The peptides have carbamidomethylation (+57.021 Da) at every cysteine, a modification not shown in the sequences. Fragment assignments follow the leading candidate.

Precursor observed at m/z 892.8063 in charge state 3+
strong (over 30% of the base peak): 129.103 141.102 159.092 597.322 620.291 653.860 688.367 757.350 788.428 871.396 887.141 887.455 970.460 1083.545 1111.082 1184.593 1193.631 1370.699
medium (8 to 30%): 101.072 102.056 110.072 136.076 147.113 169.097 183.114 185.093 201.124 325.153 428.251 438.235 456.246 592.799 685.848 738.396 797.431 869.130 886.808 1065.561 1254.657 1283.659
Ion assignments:
101.072  immonium Q
102.056  immonium E
110.072  immonium H
129.103  y1-H2O
141.102  a2
147.113  y1
169.097  b2
183.114  internal-SL-H2O
185.093  internal-PS
201.124  internal-SL
325.153  b4-H2O
428.251  a5
438.235  b5-H2O
456.246  b5
592.799  y10^2+
597.322  b12^2+
620.291  y5
653.860  b13^2+
685.848  y12^2+
688.367  b14-H2O^2+
738.396  b15-NH3^2+
757.350  y6
788.428  b16-H2O^2+
797.431  b16^2+
869.130  y24^3+
871.396  y7
886.808  parent-H2O^3+
887.141  parent-H2O^3+ M+1
970.460  y8
1065.561  b11
1083.545  y9
1111.082  y20^2+
1184.593  y10
1193.631  b12
1254.657  y23^2+
1283.659  y11
1370.699  y12
Peptide: APSSLPLRGDAQISVTLVNHSEQEK
Confidence: firm, 99%
Modified residues: none
Monoisotopic mass: 2675.3879 Da
Error: +3.4 ppm
Explained intensity: 92%
Bonds covered: 14 of 24
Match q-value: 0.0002
Precursor neutral mass: 2675.397 Da
Order not fixed by the main ion series: S3-L5, P6-A11, S21-E24

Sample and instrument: Cleaved with trypsin. Measured on Q Exactive Plus.